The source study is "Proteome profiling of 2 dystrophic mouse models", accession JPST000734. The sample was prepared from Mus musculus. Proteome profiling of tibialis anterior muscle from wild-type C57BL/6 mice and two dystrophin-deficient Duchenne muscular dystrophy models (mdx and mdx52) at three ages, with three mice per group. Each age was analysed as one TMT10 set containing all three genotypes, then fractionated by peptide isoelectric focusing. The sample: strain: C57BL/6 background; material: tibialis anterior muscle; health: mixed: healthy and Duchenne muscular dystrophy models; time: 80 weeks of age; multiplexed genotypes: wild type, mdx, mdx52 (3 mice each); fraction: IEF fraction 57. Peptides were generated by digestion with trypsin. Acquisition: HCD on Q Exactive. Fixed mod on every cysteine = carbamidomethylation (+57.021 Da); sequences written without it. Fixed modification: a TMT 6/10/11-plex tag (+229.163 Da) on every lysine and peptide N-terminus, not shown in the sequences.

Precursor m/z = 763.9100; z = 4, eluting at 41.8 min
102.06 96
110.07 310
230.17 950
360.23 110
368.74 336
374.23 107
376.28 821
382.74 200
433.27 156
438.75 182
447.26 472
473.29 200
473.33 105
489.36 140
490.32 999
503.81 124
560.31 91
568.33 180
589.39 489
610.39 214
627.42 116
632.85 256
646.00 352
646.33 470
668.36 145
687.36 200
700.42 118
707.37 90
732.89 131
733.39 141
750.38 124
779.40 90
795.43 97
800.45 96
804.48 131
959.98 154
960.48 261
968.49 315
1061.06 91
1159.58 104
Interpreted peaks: 490.32 = y2; 230.17 = whole tag; 376.28 = y1; 589.39 = y3; 447.26 = b5^2; 646.33 = b14^3 iso1; 646.00 = b14^3; 968.49 = b14^2; 110.07 = imm H; 960.48 = b14-17^2 iso1; 632.85 = b8^2; 610.39 = b3-17; 382.74 = b4^2; 473.29 = y2-17; 438.75 = b5-17^2; 568.33 = b7^2; 959.98 = b14-17^2; 668.36 = b9^2; 733.39 = b10^2 iso1; 732.89 = b10^2; 804.48 = y5; 750.38 = b17^3; 503.81 = b6^2; 700.42 = y4-17; 627.42 = b3; 374.23 = b4-17^2; 1159.58 = b18-18^2; 102.06 = imm E; 707.37 = b16^3; 779.40 = b18^3
First choice: R(+14.02)VQHELEEAEERADIAESQVNK [strong]
Mods: methylation on R1
Chemical formula: C123[13C]8H216N36[15N]2O45
Calculated monoisotopic mass: 3051.5991 Da
Precursor error: +3.9 ppm
Intensity explained: 85%
Protein: Myosin, heavy polypeptide 13, skeletal muscle (Myh13, B1AR69)
Position in protein: 1902-1923
Neutral mass: 3051.611 Da